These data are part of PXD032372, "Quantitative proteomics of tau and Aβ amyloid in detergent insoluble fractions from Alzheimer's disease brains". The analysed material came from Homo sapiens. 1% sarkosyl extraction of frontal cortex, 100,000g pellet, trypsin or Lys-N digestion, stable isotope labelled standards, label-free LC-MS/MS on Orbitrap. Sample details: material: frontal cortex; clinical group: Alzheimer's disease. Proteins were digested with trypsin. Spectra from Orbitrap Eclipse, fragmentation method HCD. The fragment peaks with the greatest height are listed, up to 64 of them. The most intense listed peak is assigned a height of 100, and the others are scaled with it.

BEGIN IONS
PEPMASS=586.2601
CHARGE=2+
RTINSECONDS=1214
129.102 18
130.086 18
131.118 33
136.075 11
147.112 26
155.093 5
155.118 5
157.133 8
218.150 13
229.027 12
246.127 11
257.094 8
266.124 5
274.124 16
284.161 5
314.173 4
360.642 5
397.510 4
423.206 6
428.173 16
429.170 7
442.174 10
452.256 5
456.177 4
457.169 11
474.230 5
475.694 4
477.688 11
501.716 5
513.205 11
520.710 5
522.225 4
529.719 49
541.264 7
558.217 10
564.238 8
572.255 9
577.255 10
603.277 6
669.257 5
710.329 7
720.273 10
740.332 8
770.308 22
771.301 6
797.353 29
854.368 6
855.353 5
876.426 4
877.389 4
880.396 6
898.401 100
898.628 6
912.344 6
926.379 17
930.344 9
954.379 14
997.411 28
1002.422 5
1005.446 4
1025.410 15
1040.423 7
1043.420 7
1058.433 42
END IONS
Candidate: LC[Carbamidomethyl]TGHEYAAK with a sodium ion in place of a proton (+21.982 Da) (unlocalised) (prob. 0.90)
Protein match: Calcium/calmodulin-dependent protein kinase type II subunit beta (CAMK2B, Q13554) | Neutral mass: 1170.506 Da
Identified fragments: y1 +K = 147.11, y2 +A = 218.15, y5 +E[Cation:Na]YA = 603.28, y6 +H = 740.33, y7 +G = 797.35, y8 +T = 898.40, y9 +C[Carbamidomethyl] = 1058.43, y9(2+) = 529.72, b2 +LC[Carbamidomethyl] = 274.12, b6 = 720.27, b6(2+) = 360.64, b7(2+) +Y = 442.17, b8 +A = 954.38, b8(2+) = 477.69, b9 +A = 1025.41, b9(2+) = 513.21, y1-H2O = 129.10, y1-NH3 = 130.09, y8-H2O = 880.40, y9-H2O = 1040.42, y9-H2O(2+) = 520.71, a2 = 246.13, a8 = 926.38, a9 = 997.41, p-H2O(2+) = 577.26, int E[Cation:Na]YAA = 457.17, imm Y = 136.08